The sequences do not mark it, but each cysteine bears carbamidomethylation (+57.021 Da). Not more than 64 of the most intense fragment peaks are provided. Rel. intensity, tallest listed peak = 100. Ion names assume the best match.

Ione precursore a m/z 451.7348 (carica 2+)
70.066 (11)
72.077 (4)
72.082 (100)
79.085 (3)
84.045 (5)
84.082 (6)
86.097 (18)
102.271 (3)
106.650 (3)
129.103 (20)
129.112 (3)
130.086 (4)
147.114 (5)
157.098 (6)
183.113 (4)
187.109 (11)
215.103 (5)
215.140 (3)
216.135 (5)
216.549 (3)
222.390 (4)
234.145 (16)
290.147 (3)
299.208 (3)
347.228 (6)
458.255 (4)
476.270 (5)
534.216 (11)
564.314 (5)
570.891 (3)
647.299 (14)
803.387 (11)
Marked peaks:
| m/z | ion |
|---|---|
| 290.147 | y2 |
| 534.216 | y4 |
| 647.299 | y5 |
| 803.387 | y7 |
| 157.098 | b2 |
| 129.103 | a2 |
| 72.082 | immonium V |
| 84.045 | immonium E-H2O |
| 86.097 | immonium L/I |
| 129.112 | immonium R |
Peptide matches:
- VGVLDES[Formyl]R (confidence 85%)
Calculated mass: 901.4505 Da
Backbone bonds with an ion: 5 of 7
Protein match: 40S ribosomal protein S9 (SMACR_05394, A0A8S8ZKU2)
Protein's organism: Sordaria macrospora
Precursor neutral mass: 901.455 Da

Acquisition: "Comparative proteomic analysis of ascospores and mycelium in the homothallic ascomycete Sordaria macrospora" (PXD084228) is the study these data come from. The sample analysed here came from Sordaria macrospora. Mycelium (liquid SWG, 4 days) or ascospores (solid SWG, 9-12 days) ground in liquid nitrogen, lysed; 12% SDS-PAGE lanes cut into 6 slices, in-gel digestion, C18 STAGE tips; nanoLC C18 on Q Exactive HF, data-dependent top-10 HCD. The sample: genotype: wild type; medium: SWG medium. Enzyme used for proteolysis: trypsin. Instrument and fragmentation method: Q Exactive HF, HCD.